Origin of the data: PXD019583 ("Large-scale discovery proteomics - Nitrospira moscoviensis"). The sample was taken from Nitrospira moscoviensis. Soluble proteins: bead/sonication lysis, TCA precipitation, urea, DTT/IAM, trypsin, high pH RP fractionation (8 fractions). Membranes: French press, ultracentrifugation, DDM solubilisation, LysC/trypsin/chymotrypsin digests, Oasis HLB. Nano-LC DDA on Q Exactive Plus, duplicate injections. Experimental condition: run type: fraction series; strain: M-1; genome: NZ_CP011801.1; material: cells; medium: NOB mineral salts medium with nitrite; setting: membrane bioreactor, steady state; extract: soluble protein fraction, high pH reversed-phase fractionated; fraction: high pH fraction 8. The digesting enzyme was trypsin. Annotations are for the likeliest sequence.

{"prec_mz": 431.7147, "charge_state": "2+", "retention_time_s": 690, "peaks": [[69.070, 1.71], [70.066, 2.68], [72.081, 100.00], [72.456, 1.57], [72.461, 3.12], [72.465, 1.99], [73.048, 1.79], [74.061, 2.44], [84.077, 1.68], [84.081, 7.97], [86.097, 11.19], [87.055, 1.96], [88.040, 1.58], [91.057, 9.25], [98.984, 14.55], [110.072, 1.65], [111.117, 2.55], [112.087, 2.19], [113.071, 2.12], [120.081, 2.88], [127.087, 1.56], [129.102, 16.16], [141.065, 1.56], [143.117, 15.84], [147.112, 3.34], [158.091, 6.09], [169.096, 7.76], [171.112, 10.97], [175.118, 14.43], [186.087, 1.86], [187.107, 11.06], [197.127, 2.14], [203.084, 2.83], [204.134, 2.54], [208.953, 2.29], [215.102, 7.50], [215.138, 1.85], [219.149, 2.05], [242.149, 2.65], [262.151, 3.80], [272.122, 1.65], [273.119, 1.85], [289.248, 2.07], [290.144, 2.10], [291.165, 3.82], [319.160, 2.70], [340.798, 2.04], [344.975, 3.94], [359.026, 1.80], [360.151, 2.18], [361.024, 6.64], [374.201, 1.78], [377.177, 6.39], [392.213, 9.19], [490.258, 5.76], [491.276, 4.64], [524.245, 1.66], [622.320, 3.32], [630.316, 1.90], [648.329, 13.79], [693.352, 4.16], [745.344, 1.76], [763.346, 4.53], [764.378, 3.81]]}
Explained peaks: y1 +R = 175.118; y2 +D = 290.144; y3 +S = 377.177; y4 +L = 490.258; y6 +GT = 648.329; y7 +D = 763.346; b2 +VD = 215.102; b3 +G = 272.122; y1-NH3 = 158.091; y2-NH3 = 273.119; y3-NH3 = 360.151; y6-H2O = 630.316; y7-H2O = 745.344; a2 = 187.107; internal TL-H2O = 197.127; internal TL = 215.138; imm V = 72.081; imm T = 74.061; imm L/I = 86.097; imm D = 88.040; imm R-NH3 = 112.087
Leading candidate: VDGTLSDR
Estimated probability: 99%
Mods: none; Precursor error: -5.1 ppm; Intensity explained: 52%; Organism: Nitrospira moscoviensis; Precursor neutral mass: 861.415 Da